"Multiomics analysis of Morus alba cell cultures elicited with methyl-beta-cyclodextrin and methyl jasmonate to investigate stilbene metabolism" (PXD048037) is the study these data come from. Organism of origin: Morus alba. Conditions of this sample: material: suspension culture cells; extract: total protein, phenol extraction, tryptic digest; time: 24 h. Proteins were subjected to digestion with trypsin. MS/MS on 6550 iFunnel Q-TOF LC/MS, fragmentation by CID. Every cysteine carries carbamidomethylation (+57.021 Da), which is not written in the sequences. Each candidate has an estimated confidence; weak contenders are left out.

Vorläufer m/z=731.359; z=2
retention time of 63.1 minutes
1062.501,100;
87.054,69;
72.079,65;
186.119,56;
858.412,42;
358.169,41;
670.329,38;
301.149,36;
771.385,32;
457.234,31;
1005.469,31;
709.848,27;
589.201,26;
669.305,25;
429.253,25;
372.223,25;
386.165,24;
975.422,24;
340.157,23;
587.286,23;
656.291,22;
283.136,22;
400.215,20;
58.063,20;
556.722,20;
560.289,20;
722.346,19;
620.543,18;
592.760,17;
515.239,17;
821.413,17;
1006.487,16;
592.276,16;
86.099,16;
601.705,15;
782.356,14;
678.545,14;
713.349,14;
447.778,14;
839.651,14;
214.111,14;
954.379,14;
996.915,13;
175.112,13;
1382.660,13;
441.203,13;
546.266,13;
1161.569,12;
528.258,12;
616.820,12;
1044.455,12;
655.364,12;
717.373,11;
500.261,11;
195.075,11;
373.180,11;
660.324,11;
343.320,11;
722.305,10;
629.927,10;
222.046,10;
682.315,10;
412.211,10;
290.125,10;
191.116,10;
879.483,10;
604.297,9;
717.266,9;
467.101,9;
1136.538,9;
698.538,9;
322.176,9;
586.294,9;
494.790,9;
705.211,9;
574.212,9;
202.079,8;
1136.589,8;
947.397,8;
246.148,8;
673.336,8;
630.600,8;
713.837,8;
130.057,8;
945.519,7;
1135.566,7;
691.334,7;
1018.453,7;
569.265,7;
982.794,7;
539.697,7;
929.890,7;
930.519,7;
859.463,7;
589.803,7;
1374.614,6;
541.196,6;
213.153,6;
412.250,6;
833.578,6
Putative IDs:
1) VSNVGFSTSFNFR [0.99]
Theoretical neutral mass: 1460.7048 Da
Share of listed intensity explained: 38%
Cleavages seen: 6 of 12
Source protein: L-ascorbate oxidase-like protein (L484_013221, W9SSL4)
Residues the ladder does not order: V1-N3, S9-R13
Fragment matches: 72.079 (imm(V)), 87.054 (imm(N)), 283.136 (b3-H2O), 301.149 (b3), 358.169 (int(SNVG)), 372.223 (a4), 400.215 (b4), 457.234 (b5), 586.294 (b6-H2O), 587.286 (b6-NH3), 604.297 (b6), 670.329 (y5), 673.336 (b7-H2O), 691.334 (b7), 722.346 (p-H2O^2), 771.385 (y6), 858.412 (y7), 1005.469 (y8), 1062.501 (y9), 1161.569 (y10)